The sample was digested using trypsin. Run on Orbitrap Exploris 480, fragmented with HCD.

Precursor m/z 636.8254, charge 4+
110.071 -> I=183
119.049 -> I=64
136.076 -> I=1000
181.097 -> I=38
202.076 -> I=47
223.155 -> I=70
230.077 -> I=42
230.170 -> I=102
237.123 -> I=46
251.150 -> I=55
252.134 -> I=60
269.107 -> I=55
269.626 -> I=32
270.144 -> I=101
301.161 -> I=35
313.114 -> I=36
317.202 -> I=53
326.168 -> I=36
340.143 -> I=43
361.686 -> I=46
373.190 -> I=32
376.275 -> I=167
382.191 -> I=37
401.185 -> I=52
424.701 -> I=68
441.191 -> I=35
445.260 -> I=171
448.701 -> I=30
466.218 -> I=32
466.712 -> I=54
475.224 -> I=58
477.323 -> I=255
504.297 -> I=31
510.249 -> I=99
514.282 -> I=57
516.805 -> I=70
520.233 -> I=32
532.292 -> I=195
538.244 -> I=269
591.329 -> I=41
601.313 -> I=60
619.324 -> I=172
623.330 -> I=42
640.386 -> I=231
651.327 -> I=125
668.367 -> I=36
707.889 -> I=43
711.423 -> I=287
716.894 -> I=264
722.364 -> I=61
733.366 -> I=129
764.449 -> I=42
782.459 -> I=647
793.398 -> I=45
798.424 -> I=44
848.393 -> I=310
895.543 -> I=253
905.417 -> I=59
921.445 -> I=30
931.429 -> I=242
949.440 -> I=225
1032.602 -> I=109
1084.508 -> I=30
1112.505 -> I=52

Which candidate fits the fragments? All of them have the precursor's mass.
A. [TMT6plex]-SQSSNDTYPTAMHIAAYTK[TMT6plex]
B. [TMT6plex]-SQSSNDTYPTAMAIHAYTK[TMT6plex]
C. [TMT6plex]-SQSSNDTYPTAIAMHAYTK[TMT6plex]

The answer is [TMT6plex]-SQSSNDTYPTAMHIAAYTK[TMT6plex], option A. The matched b and y ions number 19 for A, 17 for B and 15 for C.

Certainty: firm
Interpreted peaks: 110.071 H immonium | 136.076 Y immonium | 223.155 int HI-CO | 230.077 int ND | 230.170 whole tag | 251.150 int HI | 252.134 int PTA-H2O | 269.107 int MH | 270.144 int PTA | 317.202 b1 | 340.143 int AMH | 376.275 y1 | 382.191 int MHI | 401.185 int PTAM | 441.191 int TAMH | 445.260 b2 | 477.323 y2 | 504.297 a3 | 514.282 b3-H2O | 516.805 y7^2+ | 532.292 b3 | 538.244 int PTAMH | 591.329 a4 | 601.313 b4-H2O | 619.324 b4 | 640.386 y3 | 651.327 int PTAMHI | 668.367 y10^2+ | 707.889 y11-H2O^2+ | 711.423 y4 | 716.894 y11^2+ | 733.366 b5 | 764.449 y5-H2O | 782.459 y5 | 798.424 y12^2+ | 848.393 b6 | 895.543 y6 | 921.445 a7 | 931.429 b7-H2O | 949.440 b7 | 1032.602 y7 | 1084.508 a8 | 1112.505 b8